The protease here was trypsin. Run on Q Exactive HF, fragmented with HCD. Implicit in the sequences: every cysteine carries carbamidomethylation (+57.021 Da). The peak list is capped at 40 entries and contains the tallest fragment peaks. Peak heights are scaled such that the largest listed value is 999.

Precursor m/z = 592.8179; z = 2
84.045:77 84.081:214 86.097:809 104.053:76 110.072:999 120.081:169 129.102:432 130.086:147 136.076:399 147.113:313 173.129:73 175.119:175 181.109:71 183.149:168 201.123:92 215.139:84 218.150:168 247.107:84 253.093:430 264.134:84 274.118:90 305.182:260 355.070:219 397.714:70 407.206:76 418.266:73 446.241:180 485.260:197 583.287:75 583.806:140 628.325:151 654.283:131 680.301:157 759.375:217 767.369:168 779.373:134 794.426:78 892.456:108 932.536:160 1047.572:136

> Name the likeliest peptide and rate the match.
1. HDSVTNLISAK - 0.99

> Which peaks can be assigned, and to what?
* 147.11 = y1
* 218.15 = y2
* 305.18 = y3
* 418.27 = y4
* 932.54 = y9
* 1047.57 = y10
* 253.09 = b2
* 654.28 = b6
* 767.37 = b7
* 129.10 = y1-H2O
* 130.09 = y1-NH3
* 201.12 = y2-NH3
* 583.81 = precursor-H2O 2+
* 84.08 = K-NH3 immonium
* 86.10 = L/I immonium
* 110.07 = H immonium

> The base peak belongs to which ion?
m/z 110.072 represents H immonium, namely the immonium ion of histidine.